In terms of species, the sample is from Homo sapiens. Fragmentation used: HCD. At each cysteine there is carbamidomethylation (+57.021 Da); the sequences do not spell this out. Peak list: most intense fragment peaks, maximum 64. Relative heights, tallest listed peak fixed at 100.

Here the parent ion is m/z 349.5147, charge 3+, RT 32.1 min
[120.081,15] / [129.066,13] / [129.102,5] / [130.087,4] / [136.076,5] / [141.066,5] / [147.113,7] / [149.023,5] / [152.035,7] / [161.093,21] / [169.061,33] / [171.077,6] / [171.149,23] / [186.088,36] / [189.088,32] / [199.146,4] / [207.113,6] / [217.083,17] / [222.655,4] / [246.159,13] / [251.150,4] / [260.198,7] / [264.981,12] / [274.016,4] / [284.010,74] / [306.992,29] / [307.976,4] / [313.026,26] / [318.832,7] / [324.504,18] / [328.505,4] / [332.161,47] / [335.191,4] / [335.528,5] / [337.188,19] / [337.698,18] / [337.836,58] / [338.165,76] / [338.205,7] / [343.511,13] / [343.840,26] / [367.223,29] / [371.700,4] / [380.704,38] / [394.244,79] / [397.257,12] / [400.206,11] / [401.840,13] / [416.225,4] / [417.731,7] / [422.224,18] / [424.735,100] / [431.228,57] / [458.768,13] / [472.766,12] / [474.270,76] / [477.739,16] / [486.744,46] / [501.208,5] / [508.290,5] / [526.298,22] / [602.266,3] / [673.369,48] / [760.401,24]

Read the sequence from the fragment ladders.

A precursor at m/z 349.5147 with charge 3+ means a neutral mass of 1045.522 Da.

The y series goes from the C-terminus, and its starting value is water plus a proton (19.018):
y1 147.113: +128.095 = K
y2 260.198: +113.085 = L/I
y3 397.257: +137.059 = H
y4 526.298: +129.041 = E
y5 673.369: +147.071 = F
y6 760.401: +87.032 = S
MH+ exceeds the last y ion by 286.13, corresponding to a stretch of undetermined residues

Partial sequence: <286.13>SFEHLK. Mass does not tell L from I, so L stands for either.

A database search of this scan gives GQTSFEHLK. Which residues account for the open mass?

GQT weighs 286.128, for the gap of 286.13.
Peptide mass: 1045.519 Da (calculated).

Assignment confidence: very strong
Annotated peaks: y7++ = 431.228 | y5 = 673.369 | y8-NH3++ = 486.744 | y6++ = 380.704 | b2 = 186.088 | b2-NH3 = 169.061 | precursor-NH3+++ = 343.840 | y6 = 760.401 | y4 = 526.298 | y5++ = 337.188 | y7-H2O++ = 422.224 | imm. F = 120.081 | precursor-H2O+++ = 343.511 | y3 = 397.257 | y1 = 147.113 | y2 = 260.198 | internal SFEH = 501.208 | y1-H2O = 129.102 | y4-H2O = 508.290 | y6-H2O++ = 371.700 | y1-NH3 = 130.087